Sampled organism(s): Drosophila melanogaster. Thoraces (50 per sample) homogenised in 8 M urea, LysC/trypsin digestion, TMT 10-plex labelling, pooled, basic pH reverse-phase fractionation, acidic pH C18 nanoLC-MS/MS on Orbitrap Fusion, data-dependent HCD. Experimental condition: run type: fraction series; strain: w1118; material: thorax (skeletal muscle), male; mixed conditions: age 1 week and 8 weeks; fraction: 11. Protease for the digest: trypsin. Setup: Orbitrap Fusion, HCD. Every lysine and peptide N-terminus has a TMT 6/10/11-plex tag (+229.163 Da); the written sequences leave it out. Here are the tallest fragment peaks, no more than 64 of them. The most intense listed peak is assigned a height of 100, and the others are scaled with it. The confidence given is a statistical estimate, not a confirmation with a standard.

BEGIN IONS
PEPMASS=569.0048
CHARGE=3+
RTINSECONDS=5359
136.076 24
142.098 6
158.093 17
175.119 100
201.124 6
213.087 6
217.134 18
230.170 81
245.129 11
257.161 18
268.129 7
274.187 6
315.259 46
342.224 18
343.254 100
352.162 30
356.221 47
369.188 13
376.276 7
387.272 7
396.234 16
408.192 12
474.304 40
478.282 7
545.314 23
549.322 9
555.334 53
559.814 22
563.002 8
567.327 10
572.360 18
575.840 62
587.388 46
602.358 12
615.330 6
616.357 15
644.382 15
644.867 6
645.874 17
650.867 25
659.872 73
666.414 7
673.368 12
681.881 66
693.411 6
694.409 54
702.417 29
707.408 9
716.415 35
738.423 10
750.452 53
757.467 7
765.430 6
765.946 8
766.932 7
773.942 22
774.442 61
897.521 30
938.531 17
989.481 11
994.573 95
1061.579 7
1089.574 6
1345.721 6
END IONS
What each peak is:
mz,ion
136.08,imm Y
158.09,y1-NH3
175.12,y1
201.12,internal-IS
213.09,internal-PD
217.13,internal-PF-CO
230.17,cleaved tag
245.13,internal-PF
257.16,y2-NH3
274.19,y2
315.26,a1
343.25,b1
356.22,b4^2
369.19,internal-PDR
387.27,y3
396.23,b5-NH3^2
408.19,internal-PFY
474.30,y4
478.28,b6^2
555.33,b3
559.81,b7^2
563.00,prec-H2O^3
567.33,y9-NH3^2
575.84,y9^2
587.39,y5
616.36,b8^2
650.87,b9-H2O^2
659.87,b9^2
673.37,y11-NH3^2
681.88,y11^2
694.41,b4-NH3
707.41,b10-H2O^2
716.42,b10^2
750.45,y6
765.95,b11^2
897.52,y7
938.53,b6-NH3
994.57,y8
1345.72,y11-NH3
Candidate: IPDRPFYISLVR (prob. 99%)
Modifications: only the fixed ones
Matched intensity: 78%
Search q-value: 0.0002
Observed mass: 1703.993 Da
Stretches of unproven order: P2-D3